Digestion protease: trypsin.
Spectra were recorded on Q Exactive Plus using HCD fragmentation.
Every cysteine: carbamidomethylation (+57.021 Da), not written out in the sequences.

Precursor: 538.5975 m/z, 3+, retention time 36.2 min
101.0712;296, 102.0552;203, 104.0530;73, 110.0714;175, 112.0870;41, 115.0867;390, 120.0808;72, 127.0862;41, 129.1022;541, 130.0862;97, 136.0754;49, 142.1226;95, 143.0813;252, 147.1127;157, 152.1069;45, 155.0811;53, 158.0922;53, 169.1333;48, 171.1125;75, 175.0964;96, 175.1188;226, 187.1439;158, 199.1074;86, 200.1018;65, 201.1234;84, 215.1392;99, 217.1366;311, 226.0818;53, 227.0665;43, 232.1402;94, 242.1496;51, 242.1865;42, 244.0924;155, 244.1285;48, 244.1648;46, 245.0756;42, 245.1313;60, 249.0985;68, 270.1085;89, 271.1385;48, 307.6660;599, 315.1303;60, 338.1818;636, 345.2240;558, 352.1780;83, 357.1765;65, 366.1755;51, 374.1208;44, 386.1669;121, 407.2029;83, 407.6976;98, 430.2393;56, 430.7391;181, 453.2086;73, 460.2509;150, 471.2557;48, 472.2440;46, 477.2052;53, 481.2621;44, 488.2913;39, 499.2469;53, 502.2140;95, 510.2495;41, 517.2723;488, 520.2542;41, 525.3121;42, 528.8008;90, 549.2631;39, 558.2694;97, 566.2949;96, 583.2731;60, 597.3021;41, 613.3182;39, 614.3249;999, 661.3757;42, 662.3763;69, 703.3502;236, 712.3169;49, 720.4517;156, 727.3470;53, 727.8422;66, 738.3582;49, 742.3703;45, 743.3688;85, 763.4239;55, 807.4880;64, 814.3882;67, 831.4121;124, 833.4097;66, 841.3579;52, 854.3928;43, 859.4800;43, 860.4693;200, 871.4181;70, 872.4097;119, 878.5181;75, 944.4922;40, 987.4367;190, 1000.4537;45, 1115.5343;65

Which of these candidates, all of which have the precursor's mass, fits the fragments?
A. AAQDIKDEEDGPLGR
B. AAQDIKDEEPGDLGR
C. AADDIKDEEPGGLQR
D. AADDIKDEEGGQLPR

B fits best. Ion types: b and y; matched: 17 for A, 20 for B, 6 for C and 6 for D.

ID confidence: 0.99
Ions assigned:
m/z 175.1188: y1
m/z 232.1402: y2
m/z 345.2240: y3
m/z 460.2509: y4
m/z 517.2723: y5
m/z 614.3249: y6
m/z 307.6660: y6 2+
m/z 743.3688: y7
m/z 872.4097: y8
m/z 987.4367: y9
m/z 1115.5343: y10
m/z 558.2694: y10 2+
m/z 143.0813: b2
m/z 271.1385: b3
m/z 386.1669: b4
m/z 499.2469: b5
m/z 742.3703: b7
m/z 871.4181: b8
m/z 1000.4537: b9
m/z 549.2631: b10 2+
m/z 158.0922: y1-NH3
m/z 597.3021: y6-NH3
m/z 727.3470: y13-H2O 2+
m/z 727.8422: y13-NH3 2+
m/z 854.3928: b8-NH3
m/z 115.0867: a2
m/z 471.2557: a5
m/z 127.0862: int(PG-CO)
m/z 155.0811: int(PG)
m/z 171.1125: int(LG)
m/z 200.1018: int(AQ)
m/z 227.0665: int(DE-H2O)
m/z 242.1865: int(IK)
m/z 244.0924: int(QD)
m/z 244.1285: int(KD)
m/z 245.0756: int(DE)
m/z 270.1085: int(PGD)
m/z 315.1303: int(AQD)
m/z 357.1765: int(QDI)
m/z 374.1208: int(DEE)
m/z 502.2140: int(KDEE)
m/z 101.0712: Imm-Q
m/z 102.0552: Imm-E
m/z 112.0870: Imm-R-NH3